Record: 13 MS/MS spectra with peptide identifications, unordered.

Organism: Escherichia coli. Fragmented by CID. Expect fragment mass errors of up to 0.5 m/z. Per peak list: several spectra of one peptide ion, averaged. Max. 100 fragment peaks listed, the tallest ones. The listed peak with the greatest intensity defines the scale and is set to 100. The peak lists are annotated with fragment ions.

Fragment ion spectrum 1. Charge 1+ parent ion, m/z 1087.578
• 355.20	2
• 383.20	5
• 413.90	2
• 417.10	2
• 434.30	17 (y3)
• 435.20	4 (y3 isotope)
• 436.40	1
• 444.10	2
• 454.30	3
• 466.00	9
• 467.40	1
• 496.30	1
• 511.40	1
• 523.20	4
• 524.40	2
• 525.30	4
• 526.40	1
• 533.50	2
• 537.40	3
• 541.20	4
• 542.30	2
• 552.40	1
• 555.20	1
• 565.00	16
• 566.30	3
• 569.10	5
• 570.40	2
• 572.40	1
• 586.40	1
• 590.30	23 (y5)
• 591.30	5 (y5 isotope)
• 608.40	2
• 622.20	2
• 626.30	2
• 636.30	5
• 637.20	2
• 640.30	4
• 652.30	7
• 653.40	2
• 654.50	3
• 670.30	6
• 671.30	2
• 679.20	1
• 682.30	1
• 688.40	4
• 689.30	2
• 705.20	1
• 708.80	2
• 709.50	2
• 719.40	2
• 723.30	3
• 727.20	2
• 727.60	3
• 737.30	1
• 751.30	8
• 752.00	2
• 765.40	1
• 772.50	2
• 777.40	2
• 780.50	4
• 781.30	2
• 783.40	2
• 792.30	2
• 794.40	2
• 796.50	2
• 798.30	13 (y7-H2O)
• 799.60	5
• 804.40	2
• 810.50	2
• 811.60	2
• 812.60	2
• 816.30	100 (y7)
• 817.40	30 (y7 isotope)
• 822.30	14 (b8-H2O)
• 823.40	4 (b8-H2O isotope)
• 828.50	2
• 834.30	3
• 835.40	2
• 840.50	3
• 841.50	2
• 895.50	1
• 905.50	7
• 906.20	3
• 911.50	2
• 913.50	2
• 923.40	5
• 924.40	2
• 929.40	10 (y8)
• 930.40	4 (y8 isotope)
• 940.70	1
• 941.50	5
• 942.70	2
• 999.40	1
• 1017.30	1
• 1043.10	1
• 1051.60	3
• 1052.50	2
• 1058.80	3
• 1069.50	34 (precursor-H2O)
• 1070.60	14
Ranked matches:
1. ASIPEGVWTK (0.99)
Protein: Acetyl-coenzyme A carboxylase carboxyl transferase subunit beta (accD, P0A9Q5)

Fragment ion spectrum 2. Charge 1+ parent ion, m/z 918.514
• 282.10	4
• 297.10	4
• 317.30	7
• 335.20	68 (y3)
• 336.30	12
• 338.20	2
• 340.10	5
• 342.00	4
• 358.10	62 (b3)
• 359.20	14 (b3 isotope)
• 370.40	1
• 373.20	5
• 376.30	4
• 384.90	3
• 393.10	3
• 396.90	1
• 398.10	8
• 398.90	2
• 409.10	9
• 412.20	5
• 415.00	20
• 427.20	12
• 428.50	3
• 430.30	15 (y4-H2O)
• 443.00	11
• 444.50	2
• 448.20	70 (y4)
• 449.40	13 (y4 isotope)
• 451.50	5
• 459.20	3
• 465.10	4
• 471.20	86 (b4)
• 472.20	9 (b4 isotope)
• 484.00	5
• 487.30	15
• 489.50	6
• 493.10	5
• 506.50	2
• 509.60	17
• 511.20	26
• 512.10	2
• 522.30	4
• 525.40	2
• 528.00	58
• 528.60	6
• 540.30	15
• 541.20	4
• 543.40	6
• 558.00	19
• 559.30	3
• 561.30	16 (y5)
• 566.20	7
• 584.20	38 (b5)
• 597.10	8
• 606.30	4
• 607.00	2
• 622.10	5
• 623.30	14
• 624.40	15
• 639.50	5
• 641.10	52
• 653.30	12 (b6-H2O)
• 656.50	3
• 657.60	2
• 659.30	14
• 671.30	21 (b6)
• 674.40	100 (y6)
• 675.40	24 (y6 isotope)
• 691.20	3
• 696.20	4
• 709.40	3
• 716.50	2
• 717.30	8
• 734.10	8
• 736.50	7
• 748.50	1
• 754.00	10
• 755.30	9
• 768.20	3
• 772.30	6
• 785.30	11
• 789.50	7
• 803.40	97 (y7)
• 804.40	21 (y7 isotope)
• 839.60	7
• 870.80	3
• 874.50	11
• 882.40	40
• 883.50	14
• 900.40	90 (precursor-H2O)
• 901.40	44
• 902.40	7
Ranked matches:
1. DELIISTK (0.99)
Protein: L-glyceraldehyde 3-phosphate reductase (gpr, Q46851)

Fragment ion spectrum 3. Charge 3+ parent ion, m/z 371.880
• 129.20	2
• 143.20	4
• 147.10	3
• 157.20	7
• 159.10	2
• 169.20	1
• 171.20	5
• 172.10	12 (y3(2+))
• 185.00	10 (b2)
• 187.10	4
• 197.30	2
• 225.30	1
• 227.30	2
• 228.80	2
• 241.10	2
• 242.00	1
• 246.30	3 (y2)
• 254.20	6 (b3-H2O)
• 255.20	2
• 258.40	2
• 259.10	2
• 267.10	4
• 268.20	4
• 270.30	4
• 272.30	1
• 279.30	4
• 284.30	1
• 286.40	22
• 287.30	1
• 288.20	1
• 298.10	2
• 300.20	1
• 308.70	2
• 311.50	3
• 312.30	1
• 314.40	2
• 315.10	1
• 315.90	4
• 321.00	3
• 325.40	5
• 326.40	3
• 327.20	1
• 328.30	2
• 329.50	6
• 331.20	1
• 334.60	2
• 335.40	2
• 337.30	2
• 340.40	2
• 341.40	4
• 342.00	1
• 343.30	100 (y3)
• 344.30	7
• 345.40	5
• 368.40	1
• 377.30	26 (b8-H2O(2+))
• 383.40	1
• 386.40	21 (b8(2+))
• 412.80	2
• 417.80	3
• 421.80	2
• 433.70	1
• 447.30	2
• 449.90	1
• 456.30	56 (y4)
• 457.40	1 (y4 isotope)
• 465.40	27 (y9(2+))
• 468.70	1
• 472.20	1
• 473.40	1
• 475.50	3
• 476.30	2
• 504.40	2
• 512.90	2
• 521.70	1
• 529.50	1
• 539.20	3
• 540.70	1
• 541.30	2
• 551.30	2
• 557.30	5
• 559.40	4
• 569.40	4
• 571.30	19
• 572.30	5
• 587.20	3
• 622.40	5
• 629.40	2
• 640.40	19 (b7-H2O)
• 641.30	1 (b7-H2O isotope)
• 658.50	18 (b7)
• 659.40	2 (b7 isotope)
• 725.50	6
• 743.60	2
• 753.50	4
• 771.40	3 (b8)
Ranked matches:
1. ALSVGETLPAR (0.99)
Protein: Tryptophan biosynthesis protein TrpCF (trpC, P00909)

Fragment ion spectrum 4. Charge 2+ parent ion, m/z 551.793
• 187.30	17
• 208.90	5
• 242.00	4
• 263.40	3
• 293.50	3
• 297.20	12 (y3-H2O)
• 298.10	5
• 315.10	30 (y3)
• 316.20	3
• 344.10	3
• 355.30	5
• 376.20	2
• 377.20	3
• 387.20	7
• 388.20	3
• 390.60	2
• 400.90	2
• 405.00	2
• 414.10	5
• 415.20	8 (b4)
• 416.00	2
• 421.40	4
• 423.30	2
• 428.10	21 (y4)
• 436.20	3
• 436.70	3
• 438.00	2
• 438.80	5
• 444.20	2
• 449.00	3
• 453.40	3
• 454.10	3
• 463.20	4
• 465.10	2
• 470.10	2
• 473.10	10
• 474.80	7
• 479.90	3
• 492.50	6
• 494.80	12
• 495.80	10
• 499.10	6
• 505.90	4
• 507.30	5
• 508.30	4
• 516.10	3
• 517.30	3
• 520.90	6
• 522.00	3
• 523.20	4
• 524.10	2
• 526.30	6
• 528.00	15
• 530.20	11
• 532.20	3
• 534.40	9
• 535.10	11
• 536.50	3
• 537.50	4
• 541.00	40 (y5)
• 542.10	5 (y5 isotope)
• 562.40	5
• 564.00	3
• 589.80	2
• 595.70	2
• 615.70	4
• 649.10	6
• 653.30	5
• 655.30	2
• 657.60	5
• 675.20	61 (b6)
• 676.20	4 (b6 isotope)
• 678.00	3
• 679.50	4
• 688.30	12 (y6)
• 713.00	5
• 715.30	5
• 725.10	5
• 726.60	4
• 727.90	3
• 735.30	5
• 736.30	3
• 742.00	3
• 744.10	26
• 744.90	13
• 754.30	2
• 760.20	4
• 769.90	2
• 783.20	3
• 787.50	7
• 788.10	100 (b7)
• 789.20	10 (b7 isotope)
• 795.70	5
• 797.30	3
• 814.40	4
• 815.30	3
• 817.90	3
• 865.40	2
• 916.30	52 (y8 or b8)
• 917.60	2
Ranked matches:
1. ADEVFLLQPA (0.99)
Protein: UDP-N-acetylmuramate--L-alanyl-gamma-D-glutamyl-meso-2,6-diaminoheptandioate ligase (mpl, P37773)

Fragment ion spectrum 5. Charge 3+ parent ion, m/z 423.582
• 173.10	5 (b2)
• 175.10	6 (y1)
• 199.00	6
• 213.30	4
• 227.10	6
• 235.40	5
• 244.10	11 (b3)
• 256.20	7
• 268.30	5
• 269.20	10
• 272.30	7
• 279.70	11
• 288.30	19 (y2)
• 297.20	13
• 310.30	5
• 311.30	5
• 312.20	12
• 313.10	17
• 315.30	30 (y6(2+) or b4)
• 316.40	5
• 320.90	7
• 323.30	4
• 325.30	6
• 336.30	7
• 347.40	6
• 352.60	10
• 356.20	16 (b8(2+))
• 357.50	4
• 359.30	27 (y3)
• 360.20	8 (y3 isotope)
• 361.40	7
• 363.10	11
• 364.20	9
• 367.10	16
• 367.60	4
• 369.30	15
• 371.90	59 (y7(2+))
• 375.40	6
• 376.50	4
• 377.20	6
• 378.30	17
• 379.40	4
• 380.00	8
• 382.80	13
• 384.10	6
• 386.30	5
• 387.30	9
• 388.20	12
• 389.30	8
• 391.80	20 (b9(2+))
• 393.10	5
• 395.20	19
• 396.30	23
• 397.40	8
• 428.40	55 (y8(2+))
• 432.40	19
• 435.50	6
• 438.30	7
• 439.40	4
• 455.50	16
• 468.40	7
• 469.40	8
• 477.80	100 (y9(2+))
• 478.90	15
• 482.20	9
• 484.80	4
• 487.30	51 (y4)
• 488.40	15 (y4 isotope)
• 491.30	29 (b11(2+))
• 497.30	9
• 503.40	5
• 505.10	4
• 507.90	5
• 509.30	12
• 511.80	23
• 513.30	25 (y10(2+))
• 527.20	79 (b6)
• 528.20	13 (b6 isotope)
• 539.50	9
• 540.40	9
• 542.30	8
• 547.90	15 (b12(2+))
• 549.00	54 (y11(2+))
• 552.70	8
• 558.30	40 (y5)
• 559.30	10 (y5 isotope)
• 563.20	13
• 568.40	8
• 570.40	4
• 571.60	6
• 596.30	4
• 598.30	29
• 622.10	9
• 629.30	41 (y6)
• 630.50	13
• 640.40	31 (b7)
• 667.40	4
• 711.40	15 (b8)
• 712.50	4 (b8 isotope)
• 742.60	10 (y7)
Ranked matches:
1. GDAAVLLAAQAIR (0.99)
Protein: Putative transport protein YdiK (ydiK, P0AFS7)

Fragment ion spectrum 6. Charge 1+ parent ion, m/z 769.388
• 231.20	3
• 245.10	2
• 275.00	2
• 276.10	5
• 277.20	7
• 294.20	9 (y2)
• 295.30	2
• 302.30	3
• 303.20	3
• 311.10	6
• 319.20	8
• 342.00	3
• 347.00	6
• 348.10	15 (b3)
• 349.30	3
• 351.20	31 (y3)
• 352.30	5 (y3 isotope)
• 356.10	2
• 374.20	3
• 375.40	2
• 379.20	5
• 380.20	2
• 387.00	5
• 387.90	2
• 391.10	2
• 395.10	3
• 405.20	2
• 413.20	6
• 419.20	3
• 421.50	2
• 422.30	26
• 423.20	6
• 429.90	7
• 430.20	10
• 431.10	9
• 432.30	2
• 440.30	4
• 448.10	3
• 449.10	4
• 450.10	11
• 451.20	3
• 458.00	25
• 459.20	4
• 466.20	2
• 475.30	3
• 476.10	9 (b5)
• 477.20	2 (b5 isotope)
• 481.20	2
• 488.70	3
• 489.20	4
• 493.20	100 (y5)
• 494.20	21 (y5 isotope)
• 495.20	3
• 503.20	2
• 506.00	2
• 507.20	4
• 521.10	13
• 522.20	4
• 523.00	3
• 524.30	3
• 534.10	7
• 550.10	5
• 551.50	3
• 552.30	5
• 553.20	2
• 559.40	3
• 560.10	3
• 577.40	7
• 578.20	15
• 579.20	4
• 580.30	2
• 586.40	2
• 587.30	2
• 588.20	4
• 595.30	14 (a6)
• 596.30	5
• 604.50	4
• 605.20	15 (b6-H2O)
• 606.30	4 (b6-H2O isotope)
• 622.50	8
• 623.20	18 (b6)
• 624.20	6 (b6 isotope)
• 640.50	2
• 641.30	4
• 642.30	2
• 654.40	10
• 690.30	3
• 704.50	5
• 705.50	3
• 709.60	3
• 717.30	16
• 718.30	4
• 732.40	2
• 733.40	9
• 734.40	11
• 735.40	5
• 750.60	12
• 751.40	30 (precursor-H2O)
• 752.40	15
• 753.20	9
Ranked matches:
1. FEAAGFK (0.99)
Protein: Nucleoside diphosphate kinase (ndk, P0A763)

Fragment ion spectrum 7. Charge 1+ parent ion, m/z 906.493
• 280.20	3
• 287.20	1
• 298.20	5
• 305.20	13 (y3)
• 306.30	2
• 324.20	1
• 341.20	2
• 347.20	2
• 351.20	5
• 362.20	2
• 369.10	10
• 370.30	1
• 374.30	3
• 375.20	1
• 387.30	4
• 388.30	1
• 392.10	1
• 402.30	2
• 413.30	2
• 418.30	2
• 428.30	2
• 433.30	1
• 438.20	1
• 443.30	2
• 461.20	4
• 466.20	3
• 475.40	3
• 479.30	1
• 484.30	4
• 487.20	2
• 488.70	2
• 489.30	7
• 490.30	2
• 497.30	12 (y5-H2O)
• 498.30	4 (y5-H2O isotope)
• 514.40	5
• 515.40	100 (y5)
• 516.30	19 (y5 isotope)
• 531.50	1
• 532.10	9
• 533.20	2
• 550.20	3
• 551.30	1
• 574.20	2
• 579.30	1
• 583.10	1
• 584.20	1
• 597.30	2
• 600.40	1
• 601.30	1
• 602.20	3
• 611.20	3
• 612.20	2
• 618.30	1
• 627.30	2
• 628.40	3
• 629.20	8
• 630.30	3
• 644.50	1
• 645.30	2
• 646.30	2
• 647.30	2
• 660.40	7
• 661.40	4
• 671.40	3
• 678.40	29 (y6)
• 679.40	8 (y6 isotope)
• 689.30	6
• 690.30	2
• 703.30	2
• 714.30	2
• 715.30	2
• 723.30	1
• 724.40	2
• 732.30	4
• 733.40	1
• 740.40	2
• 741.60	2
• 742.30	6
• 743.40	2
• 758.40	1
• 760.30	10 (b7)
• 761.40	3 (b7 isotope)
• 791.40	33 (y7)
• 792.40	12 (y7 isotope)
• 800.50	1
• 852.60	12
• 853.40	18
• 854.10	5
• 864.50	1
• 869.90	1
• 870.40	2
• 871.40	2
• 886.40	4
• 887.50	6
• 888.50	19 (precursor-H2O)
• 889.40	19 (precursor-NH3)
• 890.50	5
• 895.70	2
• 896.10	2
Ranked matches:
1. DIYPISAK (0.99)
Protein: LPS-assembly lipoprotein LptE (lptE, P0ADC1)

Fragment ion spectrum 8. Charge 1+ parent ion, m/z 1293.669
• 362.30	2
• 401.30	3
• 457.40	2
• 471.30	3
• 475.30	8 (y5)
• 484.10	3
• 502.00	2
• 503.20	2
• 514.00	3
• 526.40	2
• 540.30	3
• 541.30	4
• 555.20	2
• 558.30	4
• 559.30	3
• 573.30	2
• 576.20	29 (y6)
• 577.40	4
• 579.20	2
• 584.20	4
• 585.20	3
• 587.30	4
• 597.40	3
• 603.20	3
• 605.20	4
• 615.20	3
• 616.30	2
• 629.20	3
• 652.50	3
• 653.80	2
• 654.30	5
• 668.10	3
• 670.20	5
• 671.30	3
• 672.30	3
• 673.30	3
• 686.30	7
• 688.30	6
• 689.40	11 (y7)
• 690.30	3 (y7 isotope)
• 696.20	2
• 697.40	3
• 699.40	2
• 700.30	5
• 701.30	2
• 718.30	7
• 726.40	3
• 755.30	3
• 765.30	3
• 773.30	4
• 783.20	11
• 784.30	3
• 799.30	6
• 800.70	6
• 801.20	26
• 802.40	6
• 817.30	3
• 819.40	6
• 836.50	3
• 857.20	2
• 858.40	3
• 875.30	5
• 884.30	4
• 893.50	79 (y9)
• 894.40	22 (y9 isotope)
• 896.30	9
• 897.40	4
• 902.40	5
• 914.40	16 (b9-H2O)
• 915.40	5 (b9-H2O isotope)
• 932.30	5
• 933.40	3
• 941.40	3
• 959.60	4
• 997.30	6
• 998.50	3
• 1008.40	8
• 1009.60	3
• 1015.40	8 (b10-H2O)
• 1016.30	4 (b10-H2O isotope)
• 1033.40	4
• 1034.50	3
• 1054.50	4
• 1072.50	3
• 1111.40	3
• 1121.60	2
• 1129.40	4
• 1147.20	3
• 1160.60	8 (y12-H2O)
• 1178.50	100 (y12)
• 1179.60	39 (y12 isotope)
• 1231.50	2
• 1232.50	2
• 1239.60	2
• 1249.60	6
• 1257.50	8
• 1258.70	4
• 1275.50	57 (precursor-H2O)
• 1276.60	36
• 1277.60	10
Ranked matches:
1. DGLDGFITITGGK (0.99)
Protein: Anaerobic glycerol-3-phosphate dehydrogenase subunit A (glpA, P0A9C0)

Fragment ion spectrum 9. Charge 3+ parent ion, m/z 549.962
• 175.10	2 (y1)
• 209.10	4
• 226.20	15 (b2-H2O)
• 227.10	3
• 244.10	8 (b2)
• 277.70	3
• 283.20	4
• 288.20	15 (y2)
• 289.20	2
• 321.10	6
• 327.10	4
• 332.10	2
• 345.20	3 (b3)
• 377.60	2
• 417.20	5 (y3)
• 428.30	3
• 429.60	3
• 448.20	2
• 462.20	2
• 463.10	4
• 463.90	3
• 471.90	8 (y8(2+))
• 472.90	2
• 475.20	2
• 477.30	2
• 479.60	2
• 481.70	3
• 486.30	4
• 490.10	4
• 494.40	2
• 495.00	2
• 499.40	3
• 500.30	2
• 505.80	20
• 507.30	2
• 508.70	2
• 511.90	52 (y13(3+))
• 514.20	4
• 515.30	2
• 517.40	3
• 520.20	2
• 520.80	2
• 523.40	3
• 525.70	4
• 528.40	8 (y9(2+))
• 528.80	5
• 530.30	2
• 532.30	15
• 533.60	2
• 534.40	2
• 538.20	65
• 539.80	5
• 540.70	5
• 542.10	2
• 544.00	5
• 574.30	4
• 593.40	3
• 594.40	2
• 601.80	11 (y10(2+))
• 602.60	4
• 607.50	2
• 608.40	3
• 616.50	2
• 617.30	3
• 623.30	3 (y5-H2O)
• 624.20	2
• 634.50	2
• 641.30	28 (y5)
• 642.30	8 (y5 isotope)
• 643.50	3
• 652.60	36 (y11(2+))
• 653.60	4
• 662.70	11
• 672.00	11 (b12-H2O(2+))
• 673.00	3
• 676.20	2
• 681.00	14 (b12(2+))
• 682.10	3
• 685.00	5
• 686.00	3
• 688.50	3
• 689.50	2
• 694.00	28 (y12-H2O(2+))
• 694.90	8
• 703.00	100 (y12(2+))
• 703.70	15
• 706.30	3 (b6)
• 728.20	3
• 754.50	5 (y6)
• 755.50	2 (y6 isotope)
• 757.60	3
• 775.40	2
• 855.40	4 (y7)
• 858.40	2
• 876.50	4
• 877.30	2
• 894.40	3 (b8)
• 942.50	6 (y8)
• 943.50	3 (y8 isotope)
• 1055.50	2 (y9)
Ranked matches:
1. DKTTFISTISHELR (0.99)
Protein: Aerobic respiration control sensor protein ArcB (arcB, P0AEC3)

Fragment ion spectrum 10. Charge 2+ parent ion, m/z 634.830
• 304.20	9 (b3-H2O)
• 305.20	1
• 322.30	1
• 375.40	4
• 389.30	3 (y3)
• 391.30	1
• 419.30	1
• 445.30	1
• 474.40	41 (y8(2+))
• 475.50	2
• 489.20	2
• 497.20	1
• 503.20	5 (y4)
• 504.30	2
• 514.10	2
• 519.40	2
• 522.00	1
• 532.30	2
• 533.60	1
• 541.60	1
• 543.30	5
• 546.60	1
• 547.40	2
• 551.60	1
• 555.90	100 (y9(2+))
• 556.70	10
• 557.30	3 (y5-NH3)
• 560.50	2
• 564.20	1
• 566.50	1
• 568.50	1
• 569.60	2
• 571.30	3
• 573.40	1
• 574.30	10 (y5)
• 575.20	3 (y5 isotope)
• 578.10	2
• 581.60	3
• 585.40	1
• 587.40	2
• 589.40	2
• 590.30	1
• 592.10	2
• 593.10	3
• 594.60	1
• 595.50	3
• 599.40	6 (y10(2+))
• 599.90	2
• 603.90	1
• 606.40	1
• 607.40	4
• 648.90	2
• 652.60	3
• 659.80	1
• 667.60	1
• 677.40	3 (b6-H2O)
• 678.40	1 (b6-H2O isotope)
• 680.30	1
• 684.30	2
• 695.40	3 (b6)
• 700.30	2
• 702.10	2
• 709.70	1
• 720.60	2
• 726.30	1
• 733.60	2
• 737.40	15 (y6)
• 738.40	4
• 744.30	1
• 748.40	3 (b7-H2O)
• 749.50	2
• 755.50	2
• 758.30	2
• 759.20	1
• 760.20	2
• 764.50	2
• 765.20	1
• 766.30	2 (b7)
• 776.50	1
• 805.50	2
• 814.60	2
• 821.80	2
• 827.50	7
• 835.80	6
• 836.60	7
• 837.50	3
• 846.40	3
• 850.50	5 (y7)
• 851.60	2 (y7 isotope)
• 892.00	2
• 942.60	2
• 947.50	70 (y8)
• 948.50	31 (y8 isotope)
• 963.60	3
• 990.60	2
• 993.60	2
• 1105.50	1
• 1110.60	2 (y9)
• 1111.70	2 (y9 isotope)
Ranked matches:
1. ASYPLYANLEK (0.99)
Protein: Lipophilic envelope-spanning tunnel protein B (letB, P76272)

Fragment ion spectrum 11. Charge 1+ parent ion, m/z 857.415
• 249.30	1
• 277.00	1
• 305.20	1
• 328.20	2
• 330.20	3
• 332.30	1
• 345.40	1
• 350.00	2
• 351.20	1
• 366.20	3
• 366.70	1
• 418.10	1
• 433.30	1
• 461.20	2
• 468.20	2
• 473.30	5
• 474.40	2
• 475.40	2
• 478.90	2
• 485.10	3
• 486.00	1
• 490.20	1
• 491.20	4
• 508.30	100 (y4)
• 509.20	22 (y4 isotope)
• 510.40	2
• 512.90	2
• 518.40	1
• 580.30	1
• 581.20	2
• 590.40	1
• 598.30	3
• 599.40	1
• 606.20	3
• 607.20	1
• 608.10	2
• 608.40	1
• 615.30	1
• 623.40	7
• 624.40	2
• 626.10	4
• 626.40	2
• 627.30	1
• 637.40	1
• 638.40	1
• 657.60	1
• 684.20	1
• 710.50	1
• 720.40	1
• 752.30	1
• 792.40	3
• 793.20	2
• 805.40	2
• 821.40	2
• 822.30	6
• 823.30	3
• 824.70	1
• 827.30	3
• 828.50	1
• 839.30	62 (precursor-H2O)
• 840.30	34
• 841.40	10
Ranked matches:
1. FSDYLGR (0.99)
Protein: D-cysteine desulfhydrase (dcyD, P76316)

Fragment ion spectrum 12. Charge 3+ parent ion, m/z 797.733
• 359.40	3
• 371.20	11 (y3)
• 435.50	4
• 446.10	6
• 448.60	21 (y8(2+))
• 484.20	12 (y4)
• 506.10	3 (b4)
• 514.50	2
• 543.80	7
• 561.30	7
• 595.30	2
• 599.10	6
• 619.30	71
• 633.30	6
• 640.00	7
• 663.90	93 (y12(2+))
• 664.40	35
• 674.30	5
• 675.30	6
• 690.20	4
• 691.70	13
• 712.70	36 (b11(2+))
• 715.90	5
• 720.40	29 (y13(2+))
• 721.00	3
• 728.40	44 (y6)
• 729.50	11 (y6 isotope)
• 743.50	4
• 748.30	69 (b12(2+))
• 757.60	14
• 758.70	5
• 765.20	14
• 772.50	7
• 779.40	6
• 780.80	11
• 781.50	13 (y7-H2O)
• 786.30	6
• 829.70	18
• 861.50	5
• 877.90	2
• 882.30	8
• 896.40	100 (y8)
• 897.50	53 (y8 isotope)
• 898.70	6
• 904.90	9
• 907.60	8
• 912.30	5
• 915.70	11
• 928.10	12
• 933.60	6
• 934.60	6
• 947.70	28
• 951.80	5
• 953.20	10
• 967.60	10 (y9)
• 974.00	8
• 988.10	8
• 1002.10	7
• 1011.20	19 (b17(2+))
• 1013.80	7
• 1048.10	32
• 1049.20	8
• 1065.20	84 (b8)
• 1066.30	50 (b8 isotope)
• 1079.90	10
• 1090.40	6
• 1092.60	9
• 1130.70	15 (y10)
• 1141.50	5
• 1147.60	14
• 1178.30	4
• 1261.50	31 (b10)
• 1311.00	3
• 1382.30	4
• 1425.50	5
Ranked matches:
1. ENFDEWMIPVYAPAPFIPVR (0.98)
Protein: Succinylornithine transaminase (astC, P77581)

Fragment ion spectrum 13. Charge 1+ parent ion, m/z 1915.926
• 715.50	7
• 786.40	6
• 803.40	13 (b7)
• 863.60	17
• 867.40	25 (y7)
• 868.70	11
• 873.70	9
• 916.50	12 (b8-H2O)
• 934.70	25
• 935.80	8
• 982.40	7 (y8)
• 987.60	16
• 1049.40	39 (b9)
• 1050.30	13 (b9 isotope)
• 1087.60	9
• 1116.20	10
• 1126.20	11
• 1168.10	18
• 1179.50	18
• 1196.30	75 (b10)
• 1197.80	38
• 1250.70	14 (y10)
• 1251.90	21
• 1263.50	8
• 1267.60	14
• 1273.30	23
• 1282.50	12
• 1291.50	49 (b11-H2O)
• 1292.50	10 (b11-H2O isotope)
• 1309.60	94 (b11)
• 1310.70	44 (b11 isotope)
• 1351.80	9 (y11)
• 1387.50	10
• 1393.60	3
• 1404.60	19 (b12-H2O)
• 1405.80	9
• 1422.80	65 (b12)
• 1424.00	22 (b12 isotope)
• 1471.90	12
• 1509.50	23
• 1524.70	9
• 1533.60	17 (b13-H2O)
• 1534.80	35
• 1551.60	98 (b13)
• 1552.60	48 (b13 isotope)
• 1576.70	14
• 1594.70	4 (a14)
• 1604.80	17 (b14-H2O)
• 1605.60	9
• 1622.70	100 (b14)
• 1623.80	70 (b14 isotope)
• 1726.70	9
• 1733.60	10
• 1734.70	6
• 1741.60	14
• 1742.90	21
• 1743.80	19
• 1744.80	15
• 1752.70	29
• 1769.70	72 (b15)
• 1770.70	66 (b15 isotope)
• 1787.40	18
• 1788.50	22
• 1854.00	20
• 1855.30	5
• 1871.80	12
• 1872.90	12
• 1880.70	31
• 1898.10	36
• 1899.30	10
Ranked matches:
1. ATYTQTHMDFIIEAFK (0.99)
Protein: Tryptophanase (tnaA, P0A853)